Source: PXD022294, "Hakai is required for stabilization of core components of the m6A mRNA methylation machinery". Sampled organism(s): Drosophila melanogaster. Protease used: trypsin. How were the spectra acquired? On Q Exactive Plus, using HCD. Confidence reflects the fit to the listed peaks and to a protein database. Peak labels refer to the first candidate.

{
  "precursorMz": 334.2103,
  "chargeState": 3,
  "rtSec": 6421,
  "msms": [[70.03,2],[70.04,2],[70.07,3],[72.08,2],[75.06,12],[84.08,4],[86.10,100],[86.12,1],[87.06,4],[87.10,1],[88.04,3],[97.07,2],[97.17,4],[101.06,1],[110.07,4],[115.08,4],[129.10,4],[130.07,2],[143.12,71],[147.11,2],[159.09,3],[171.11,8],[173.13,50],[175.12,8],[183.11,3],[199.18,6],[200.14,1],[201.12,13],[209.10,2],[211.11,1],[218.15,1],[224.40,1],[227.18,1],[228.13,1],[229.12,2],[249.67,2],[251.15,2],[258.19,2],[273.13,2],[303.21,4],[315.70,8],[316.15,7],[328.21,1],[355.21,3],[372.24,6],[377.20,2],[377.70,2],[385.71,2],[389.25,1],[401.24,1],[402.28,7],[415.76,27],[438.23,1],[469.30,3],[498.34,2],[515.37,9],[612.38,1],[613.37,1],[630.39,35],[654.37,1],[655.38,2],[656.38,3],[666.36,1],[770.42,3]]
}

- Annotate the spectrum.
  y1 +R	175.12
y2 +K	303.21
y3 +V	402.28
y4 +L	515.37
y4^2+	258.19
y5 +D	630.39
y5^2+	315.70
y6^2+ +L	372.24
y7^2+ +S	415.76
b2 +GI	171.11
y4-NH3	498.34
y4-NH3^2+	249.67
y5-H2O	612.38
y5-NH3	613.37
a2	143.12
precursor-H2O^3+	328.21
internal IS-CO	173.13
internal IS-H2O	183.11
internal IS	201.12
internal LD	229.12
internal SLD	316.15
imm V	72.08
imm K-NH3	84.08
imm L/I	86.10
imm D	88.04

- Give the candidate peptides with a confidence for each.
  GISLDLVKR (firm, 99%)

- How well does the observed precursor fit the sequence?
  m/z calculated: 334.2098. Resulting error: +1.4 ppm.

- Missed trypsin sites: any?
  1 (after K8).

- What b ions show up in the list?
  b2.

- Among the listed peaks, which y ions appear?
  y1, y2, y3, y4, y5, y6 and y7.